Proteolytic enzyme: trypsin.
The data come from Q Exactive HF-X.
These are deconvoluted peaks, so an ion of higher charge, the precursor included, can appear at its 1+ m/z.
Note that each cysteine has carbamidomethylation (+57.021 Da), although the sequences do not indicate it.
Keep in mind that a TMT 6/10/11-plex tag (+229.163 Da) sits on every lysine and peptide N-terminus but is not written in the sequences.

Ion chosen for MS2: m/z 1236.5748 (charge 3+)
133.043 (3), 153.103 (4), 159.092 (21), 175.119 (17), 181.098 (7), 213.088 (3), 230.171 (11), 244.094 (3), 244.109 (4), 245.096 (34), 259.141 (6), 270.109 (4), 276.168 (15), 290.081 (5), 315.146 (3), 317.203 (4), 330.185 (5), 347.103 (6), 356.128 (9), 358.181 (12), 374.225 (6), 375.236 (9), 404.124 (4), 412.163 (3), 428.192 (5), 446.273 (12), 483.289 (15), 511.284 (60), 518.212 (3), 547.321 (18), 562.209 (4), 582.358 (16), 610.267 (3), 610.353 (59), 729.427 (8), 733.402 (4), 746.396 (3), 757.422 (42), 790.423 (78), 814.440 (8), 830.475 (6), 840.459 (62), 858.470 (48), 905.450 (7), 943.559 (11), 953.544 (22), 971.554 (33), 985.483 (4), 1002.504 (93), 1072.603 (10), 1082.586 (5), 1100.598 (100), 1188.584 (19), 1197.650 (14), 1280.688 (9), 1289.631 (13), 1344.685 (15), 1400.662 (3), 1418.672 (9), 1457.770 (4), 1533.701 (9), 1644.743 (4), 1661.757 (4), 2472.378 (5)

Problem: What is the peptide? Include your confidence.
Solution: {"SGHVFTIEPM(+15.99)ICEGGWQDETWPDGWTAVTR": "very strong"}

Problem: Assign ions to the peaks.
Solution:
133.043 → imm C(cam)
159.092 → imm W
175.119 → y1
213.088 → int. PD
230.171 → cleaved tag
244.094 → int. QD
244.109 → int. GW
245.096 → int. PM(+15.99)
259.141 → y2-NH3
270.109 → int. PDG
276.168 → y2
290.081 → int. CE
315.146 → int. WQ
317.203 → b1
347.103 → int. CEG
358.181 → int. PM(+15.99)I
374.225 → b2
375.236 → y3
404.124 → int. CEGG
446.273 → y4
483.289 → a3
511.284 → b3
518.212 → int. PM(+15.99)IC
547.321 → y5
582.358 → a4
610.353 → b4
729.427 → a5
733.402 → y6
757.422 → b5
790.423 → y7
830.475 → a6
840.459 → b6-H2O
858.470 → b6
905.450 → y8
943.559 → a7
953.544 → b7-H2O
971.554 → b7
985.483 → y9-NH3
1002.504 → y9
1072.603 → a8
1082.586 → b8-H2O
1100.598 → b8
1188.584 → y10
1197.650 → b9
1280.688 → b10-CH4SO
1289.631 → y11
1344.685 → b10
1400.662 → y12-H2O
1418.672 → y12
1457.770 → b11
1533.701 → y13
1644.743 → y14-NH3
1661.757 → y14

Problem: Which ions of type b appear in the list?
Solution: b1, b2, b3, b4, b5, b6, b7, b8, b9, b10 and b11.

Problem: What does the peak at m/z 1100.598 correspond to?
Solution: Identity of m/z 1100.598: b8 - the first 8 residues (SGHVFTIE), charge 1+.

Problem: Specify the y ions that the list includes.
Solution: y1, y2, y3, y4, y5, y6, y7, y8, y9, y10, y11, y12, y13 and y14.

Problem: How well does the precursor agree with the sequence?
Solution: Calculated m/z: 1236.5747; error: +0.1 ppm.